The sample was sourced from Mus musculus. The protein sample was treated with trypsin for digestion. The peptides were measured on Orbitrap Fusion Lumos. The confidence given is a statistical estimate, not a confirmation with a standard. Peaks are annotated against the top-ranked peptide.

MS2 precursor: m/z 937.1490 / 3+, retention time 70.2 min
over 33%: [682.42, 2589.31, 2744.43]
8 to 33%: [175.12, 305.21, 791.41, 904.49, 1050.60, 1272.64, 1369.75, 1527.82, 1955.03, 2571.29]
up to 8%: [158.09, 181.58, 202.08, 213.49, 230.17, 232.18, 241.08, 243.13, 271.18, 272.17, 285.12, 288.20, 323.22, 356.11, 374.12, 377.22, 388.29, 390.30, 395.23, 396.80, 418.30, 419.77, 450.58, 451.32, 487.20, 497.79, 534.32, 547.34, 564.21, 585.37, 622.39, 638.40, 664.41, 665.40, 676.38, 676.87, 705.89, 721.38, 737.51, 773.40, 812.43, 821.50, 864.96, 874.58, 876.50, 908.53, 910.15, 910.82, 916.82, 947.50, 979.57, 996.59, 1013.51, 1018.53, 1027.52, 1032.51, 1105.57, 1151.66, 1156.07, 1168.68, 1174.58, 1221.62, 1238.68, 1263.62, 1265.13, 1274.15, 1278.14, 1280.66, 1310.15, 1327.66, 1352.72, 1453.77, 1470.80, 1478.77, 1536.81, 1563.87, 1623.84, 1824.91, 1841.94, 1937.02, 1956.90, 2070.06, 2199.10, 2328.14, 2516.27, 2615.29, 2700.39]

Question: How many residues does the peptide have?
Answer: Number of residues: 23.

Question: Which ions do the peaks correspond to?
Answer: 175.12 = y1 +R, 288.20 = y2 +L, 585.37 = y5 +PVT, 682.42 = y6 +P, 419.77 = y7++ +R, 996.59 = y9 +AS, 534.32 = y10++ +A, 1168.68 = y11 +T, 1369.75 = y13 +NS, 1470.80 = y14 +T, 418.30 = b1 +[TMTpro]-L, 547.34 = b2 +E, 676.38 = b3 +E, 791.41 = b4 +D, 904.49 = b5 +I, 1018.53 = b6 +N, 1105.57 = b7 +S, 158.09 = y1-NH3, 271.18 = y2-NH3, 664.41 = y6-H2O, 665.40 = y6-NH3, 821.50 = y7-NH3, 908.53 = y8-NH3, 979.57 = y9-NH3, 1050.60 = y10-NH3, 1151.66 = y11-NH3, 1238.68 = y12-NH3, 1352.72 = y13-NH3, 676.87 = y13-NH3++, 1453.77 = y14-NH3, 1841.94 = y18-CH4SO, 1955.03 = y19-CH4SO, 2070.06 = y20-CH4SO, 2199.10 = y21-CH4SO, 2328.14 = y22-CH4SO, 773.40 = b4-H2O, 1174.58 = b8-H2O, 390.30 = a1, 876.50 = a5, 356.11 = internal EED-H2O, 374.12 = internal EED, 395.23 = internal PPVT, 487.20 = internal EEDI, 305.21 = tag ion

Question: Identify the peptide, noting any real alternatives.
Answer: [TMTpro]-LEEDINSSM[Oxidation]TNSTAASRPPVTLR (confident)